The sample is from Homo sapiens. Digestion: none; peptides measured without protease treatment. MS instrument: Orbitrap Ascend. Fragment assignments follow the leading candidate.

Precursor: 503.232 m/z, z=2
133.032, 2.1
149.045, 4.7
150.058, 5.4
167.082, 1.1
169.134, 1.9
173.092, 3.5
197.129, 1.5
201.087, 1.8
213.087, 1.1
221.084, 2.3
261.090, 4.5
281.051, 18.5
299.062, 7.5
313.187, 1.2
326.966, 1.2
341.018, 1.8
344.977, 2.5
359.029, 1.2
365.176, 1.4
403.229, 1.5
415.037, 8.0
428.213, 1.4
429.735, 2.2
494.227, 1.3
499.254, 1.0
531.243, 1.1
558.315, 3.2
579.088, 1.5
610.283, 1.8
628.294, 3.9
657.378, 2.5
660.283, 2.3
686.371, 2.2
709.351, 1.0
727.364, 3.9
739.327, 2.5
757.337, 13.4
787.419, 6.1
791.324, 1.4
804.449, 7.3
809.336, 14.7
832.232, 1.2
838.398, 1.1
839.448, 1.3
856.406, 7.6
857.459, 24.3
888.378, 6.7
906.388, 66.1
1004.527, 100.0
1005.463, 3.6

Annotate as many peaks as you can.
150.06  y1 +M
809.34  y7
906.39  y8 +P
197.13  b2 +VP
727.36  b7
856.41  b8 +E
261.09  y2-H2O
791.32  y7-H2O
888.38  y8-H2O
709.35  b7-H2O
838.40  b8-H2O
169.13  a2
494.23  precursor-H2O^2
1005.46  precursor
313.19  internal PSK
428.21  internal PSKD
499.25  internal PSKDA
628.29  internal PSKDAE

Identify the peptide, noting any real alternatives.
VPSKDAEEM
Chance of being right: 99%
Alternatives: none

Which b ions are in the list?
b2, b7 and b8.

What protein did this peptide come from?
Ubiquitin carboxyl-terminal hydrolase 37 (USP37, Q86T82), residues 87 to 95.